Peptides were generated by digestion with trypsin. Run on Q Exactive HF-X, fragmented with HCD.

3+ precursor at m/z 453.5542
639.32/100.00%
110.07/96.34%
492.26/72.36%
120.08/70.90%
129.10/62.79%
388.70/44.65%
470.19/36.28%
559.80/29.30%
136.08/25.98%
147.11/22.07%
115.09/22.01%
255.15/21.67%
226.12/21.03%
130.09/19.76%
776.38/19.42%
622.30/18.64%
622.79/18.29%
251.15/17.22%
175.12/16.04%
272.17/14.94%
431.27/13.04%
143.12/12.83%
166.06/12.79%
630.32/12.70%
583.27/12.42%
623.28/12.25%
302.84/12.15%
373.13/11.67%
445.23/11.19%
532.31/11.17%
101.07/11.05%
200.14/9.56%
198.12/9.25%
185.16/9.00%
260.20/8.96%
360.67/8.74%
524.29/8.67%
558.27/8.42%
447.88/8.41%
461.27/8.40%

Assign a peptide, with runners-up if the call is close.
PQEDIHFGYPR
Match confidence: almost certain, 99%

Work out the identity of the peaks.
ion	m/z
y(5)	639.32
imm H	110.07
y(4)	492.26
imm F	120.08
y(6)(2+)	388.70
b(4)	470.19
imm Y	136.08
y(2)-17	255.15
b(2)	226.12
y(6)	776.38
y(5)-17	622.30
y(10)-17(2+)	622.79
int. IH	251.15
y(1)	175.12
y(2)	272.17
b(5)	583.27
int. QED	373.13
y(7)(2+)	445.23
imm Q	101.07
a(2)	198.12
b(6)(2+)	360.67
y(9)-18(2+)	558.27
parent-17(3+)	447.88

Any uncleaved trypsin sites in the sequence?
It has none.

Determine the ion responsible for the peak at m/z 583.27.
The identity of the m/z 583.27 peak is b(5): the first 5 residues (PQEDI), charge 1+.

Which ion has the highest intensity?
The peak at m/z 639.32 belongs to y(5), i.e. the last 5 residues (FGYPR), charge 1+.

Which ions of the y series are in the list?
y1, y2, y4, y5, y6 and y7.